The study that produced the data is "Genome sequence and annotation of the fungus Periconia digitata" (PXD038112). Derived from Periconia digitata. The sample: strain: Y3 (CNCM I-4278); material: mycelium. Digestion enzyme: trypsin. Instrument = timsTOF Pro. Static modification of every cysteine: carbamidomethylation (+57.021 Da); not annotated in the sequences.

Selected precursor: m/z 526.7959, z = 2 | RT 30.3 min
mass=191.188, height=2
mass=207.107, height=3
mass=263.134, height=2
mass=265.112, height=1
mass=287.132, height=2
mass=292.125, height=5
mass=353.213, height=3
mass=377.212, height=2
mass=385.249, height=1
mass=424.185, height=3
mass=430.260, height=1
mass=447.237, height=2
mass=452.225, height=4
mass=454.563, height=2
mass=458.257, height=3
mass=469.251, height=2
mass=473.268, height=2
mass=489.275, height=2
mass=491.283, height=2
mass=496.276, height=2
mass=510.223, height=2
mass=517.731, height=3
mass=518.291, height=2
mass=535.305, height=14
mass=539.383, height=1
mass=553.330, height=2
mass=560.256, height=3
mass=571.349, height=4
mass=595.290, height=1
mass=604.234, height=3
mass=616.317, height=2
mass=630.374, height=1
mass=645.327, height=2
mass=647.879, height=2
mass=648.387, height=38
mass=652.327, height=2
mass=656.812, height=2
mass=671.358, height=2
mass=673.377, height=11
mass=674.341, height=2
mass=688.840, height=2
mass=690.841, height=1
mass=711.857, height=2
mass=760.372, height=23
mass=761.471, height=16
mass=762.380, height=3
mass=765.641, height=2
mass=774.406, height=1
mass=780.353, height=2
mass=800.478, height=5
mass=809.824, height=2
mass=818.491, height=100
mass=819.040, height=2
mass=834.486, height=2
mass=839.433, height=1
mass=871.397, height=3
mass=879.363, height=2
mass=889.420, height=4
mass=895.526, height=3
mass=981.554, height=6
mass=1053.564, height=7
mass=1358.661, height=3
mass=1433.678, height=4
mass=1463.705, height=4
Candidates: {"AYGLLSSLTK": "99%"}
Chemical formula: C48H81N11O15 | Calculated mass: 1051.5914 Da | Share of listed intensity explained: 56% | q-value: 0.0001 | Source protein: Filamentation protein (PDIGIT_LOCUS6516, A0A9W4UEL3) | Residues: 1081-1090
Labelled peaks: {"b3": 292.125, "y4-H2O": 430.260, "y9^2+": 491.283, "b5": 518.291, "y5": 535.305, "y6-H2O": 630.374, "y6": 648.387, "b7-H2O": 674.341, "y7": 761.471, "y8-H2O": 800.478, "y8": 818.491, "y9": 981.554}